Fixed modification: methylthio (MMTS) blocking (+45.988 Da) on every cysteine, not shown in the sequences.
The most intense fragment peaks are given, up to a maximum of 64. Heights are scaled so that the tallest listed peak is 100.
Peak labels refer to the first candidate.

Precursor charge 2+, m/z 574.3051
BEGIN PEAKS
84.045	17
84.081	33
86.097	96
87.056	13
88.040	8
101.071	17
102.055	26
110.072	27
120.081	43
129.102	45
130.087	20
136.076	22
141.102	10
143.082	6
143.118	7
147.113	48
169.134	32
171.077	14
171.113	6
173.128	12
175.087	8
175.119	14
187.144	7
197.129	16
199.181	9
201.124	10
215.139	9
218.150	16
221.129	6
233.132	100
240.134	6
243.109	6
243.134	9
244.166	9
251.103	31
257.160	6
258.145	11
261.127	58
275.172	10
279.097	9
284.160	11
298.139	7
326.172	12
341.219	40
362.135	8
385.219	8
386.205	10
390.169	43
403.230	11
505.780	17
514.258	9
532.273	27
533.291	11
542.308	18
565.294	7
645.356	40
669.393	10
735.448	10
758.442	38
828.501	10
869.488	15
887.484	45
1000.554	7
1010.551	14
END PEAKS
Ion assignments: 147.113 is y1 +K, 275.172 is y2 +Q, 403.230 is y3 +Q, 532.273 is y4 +E, 645.356 is y5 +L, 758.442 is y6 +I, 887.484 is y7 +E, 261.127 is b2 +M(+15.99)L, 390.169 is b3 +E, 129.102 is y1-H2O, 130.087 is y1-NH3, 257.160 is y2-H2O, 258.145 is y2-NH3, 385.219 is y3-H2O, 386.205 is y3-NH3, 514.258 is y4-H2O, 197.129 is b2-CH4SO, 326.172 is b3-CH4SO, 233.132 is a2, 542.308 is prec-CH4SO++, 565.294 is prec-H2O++, 215.139 is int LE-CO, 243.134 is int LE, 84.045 is imm. E-H2O, 84.081 is imm. K-NH3, 86.097 is imm. L/I, 101.071 is imm. Q, 102.055 is imm. E
Leading candidate: M(+15.99)LEILEQQK (very high)
PTMs: oxidation on M1 | Theoretical neutral mass: 1146.5955 Da | Error: +0.2 ppm | Share of listed intensity explained: 62% | From protein: Uridine 5'-monophosphate synthase (UMPS, P11172) | Organism: Homo sapiens | Observed mass: 1146.596 Da | Stretches of unproven order: M1-L2

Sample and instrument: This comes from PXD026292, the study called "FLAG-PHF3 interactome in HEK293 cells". Sample species: Homo sapiens. Experimental condition: strain: HEK293T; material: cells (anti-FLAG immunoprecipitate); treatment: empty vector control; time: 48 h after transfection; extract: glycine eluate, trypsin digest. Digestion was done with trypsin. How were the spectra acquired? On Q Exactive, using HCD.